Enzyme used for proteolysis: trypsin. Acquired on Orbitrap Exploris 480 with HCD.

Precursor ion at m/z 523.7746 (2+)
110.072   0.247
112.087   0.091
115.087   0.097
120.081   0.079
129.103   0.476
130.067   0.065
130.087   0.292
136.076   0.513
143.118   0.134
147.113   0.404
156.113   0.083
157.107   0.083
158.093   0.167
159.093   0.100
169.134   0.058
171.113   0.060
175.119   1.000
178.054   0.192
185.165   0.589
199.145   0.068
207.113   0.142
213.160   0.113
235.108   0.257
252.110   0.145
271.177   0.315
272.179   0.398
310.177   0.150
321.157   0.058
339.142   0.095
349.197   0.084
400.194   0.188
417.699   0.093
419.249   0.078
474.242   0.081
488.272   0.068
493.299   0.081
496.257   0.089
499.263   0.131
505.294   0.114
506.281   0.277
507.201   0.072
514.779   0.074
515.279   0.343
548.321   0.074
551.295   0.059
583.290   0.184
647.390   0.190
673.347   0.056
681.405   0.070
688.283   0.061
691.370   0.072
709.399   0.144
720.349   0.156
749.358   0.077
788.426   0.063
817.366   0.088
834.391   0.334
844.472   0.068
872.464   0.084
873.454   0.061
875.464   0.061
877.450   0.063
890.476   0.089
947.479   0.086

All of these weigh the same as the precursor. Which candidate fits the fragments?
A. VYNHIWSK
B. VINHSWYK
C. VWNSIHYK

VINHSWYK, choice B.

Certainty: 99%
What each peak is:
| m/z | ion |
|---|---|
| 110.072 | immonium H |
| 129.103 | y1-H2O |
| 130.087 | y1-NH3 |
| 136.076 | immonium Y |
| 147.113 | y1 |
| 159.093 | immonium W |
| 185.165 | a2 |
| 213.160 | b2 |
| 310.177 | y2 |
| 339.142 | int(NHS) |
| 417.699 | y6(2+) |
| 474.242 | y7(2+) |
| 496.257 | y3 |
| 551.295 | b5 |
| 583.290 | y4 |
| 720.349 | y5 |
| 817.366 | y6-NH3 |
| 834.391 | y6 |
| 947.479 | y7 |
Likely co-fragmented peptide: RQDVPIYR/2 at m/z 523.79, with y1 175.119, b3 400.194, b4 499.263, y4 548.321, y5 647.390, b6 709.399, b7 872.464, y7 890.476